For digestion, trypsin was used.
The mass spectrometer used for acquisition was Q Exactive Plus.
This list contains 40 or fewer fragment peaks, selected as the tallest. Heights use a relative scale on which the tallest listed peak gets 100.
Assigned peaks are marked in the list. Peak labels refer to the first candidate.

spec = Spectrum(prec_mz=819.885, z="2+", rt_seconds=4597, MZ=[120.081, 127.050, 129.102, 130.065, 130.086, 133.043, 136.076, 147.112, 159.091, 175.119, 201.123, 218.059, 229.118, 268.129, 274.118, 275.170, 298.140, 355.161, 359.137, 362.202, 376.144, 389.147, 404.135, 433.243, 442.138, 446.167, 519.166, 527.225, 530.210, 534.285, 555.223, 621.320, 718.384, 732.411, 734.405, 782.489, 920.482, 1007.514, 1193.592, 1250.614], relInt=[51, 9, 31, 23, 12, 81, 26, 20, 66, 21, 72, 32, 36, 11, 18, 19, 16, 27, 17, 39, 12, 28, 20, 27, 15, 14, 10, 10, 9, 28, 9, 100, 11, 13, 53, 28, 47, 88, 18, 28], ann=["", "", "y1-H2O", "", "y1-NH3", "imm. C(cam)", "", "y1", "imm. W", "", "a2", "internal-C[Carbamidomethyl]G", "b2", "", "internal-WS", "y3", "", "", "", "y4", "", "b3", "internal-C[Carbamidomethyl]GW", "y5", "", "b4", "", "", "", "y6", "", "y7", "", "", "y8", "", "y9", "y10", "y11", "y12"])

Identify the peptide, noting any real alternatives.
DLC[Carbamidomethyl]GWSWISTASGAK [almost certain]

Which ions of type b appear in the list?
b2, b3 and b4.